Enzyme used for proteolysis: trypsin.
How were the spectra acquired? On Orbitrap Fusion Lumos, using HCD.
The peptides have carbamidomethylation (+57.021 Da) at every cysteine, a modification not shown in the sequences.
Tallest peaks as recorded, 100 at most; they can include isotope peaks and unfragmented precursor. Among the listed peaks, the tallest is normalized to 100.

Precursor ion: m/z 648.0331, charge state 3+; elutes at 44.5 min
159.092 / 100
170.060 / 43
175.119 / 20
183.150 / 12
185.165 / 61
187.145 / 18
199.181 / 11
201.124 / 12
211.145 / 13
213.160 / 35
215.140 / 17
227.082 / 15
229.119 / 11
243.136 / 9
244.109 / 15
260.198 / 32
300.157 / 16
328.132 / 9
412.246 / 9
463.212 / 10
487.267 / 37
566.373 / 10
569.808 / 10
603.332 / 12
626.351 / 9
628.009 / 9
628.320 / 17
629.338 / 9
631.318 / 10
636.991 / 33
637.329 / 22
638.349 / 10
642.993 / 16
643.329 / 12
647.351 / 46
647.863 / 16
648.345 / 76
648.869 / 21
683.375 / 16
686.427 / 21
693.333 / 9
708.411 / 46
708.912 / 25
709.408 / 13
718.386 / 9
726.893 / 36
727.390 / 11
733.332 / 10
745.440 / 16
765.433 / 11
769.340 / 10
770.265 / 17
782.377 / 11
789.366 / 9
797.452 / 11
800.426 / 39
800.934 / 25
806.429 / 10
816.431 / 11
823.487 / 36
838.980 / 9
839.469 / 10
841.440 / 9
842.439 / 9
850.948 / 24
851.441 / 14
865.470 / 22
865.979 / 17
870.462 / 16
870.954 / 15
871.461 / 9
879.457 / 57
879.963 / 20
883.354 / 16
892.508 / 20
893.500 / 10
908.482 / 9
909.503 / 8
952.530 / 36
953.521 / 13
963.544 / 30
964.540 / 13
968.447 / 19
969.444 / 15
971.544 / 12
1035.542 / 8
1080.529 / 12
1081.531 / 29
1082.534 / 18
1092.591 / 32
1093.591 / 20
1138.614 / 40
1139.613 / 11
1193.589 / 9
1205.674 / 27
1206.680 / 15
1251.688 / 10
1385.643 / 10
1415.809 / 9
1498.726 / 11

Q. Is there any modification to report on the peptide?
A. None to report.

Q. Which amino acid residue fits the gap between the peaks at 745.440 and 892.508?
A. Subtraction gives 147.068, which matches the residue mass of phenylalanine (F) (147.068).

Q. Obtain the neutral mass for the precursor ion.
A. It comes to 1941.077 Da, via (m/z − 1.00728) × 3.

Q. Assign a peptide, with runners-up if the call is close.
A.
1) IVEANPLLEAFGNAKTVR, probability 0.99

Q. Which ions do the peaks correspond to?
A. 185.165: a2, 708.411: y13 2+, 213.160: b2, 1092.591: y10, 963.544: y9, 1205.674: y11, 708.912: y13 2+ M+1, 865.470: y16 2+, 892.508: y8, 1093.591: y10 M+1, 175.119: y1, 865.979: y16 2+ M+1, 745.440: y7, 300.157: internal VEA, 1206.680: y11 M+1, 709.408: y13 2+ M+2, 964.540: y9 M+1, 603.332: y11 2+, 971.544: parent 2+, 765.433: y14 2+, 1415.809: y13

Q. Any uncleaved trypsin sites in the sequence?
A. The peptide has 1, after K15.

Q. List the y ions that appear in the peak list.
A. y1, y7, y8, y9, y10, y11, y13, y14 and y16.